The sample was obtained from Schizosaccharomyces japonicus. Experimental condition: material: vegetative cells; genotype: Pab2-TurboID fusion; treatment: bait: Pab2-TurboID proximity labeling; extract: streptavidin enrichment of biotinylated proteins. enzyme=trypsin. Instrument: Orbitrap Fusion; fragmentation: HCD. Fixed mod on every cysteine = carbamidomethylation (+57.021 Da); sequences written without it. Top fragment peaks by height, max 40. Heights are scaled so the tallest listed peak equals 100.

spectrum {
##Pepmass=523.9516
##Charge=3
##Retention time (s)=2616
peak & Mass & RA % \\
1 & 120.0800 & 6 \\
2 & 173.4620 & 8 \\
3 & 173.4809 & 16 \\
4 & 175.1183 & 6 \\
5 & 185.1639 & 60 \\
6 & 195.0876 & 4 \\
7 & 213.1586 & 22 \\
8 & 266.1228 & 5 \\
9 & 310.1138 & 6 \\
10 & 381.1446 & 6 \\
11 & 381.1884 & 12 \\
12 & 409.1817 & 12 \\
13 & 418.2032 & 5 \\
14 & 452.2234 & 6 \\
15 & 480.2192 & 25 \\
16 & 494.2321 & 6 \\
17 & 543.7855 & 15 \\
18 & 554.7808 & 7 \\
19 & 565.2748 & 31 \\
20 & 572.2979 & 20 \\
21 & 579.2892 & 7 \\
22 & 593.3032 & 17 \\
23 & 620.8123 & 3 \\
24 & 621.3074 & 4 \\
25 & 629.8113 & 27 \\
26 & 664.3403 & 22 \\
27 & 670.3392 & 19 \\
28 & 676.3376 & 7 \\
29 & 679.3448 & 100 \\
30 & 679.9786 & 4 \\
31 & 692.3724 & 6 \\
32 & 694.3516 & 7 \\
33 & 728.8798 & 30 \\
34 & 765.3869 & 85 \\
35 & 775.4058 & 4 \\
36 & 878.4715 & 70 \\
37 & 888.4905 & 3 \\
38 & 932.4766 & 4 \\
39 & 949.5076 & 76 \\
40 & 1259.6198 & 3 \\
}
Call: LVVDGHAITVFNER 99%
Elemental formula: C70H112N20O21
Measured neutral mass: 1568.833 Da
Annotated peaks: 175.12 -> y1; 418.20 -> y3; 565.27 -> y4; 664.34 -> y5; 765.39 -> y6; 878.47 -> y7; 949.51 -> y8; 543.79 -> y9++; 572.30 -> y10++; 629.81 -> y11++; 679.34 -> y12++; 728.88 -> y13++; 213.16 -> b2; 692.37 -> b7; 932.48 -> y8-NH3; 670.34 -> y12-H2O++; 888.49 -> b9-H2O; 185.16 -> a2; 195.09 -> int GH; 266.12 -> int GHA; 310.11 -> int DGH; 409.18 -> int VDGH; 120.08 -> imm F